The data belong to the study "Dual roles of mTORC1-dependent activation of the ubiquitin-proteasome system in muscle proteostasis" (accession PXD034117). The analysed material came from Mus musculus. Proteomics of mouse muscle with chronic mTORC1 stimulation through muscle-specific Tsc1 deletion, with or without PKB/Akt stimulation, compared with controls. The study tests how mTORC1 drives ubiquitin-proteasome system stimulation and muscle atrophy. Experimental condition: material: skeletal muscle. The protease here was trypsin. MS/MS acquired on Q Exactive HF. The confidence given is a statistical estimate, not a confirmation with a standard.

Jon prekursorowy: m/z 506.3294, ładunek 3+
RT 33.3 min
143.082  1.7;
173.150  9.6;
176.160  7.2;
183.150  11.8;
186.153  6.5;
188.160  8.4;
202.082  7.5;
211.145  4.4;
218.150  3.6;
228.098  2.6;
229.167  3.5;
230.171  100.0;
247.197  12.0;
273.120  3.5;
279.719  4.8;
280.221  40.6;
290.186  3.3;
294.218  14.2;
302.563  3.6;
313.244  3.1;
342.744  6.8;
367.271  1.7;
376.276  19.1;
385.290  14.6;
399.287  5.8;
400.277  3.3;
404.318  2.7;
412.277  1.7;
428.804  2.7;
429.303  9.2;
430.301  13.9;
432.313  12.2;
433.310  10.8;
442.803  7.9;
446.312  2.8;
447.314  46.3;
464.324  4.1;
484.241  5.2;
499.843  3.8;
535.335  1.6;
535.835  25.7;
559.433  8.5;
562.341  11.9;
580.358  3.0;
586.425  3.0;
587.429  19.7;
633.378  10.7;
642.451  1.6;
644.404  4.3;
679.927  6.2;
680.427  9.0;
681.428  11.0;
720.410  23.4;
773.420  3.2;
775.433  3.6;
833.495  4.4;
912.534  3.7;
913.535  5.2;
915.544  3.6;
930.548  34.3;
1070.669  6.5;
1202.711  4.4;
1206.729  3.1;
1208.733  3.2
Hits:
* (+229.16)-K(+229.16)PISADAK(+229.16)	near certain, 99%
Precursor mass error: +4.6 ppm
Intensity explained: 57%
Bonds covered: 7 of 7
Measured neutral mass: 1515.966 Da
Order taken from the database: none
Marked peaks: {"230.171": "whole tag", "294.218": "b(1)++", "342.744": "b(2)++", "376.276": "y(1)", "399.287": "b(3)++", "429.303": "y(2)-H2O", "442.803": "b(4)++", "447.314": "y(2)", "484.241": "int(PISAD)", "535.835": "b(6)++", "559.433": "a(1)", "562.341": "y(3)", "587.429": "b(1)", "633.378": "y(4)", "720.410": "y(5)", "833.495": "y(6)", "912.534": "y(7)-H2O", "930.548": "y(7)", "1070.669": "b(6)"}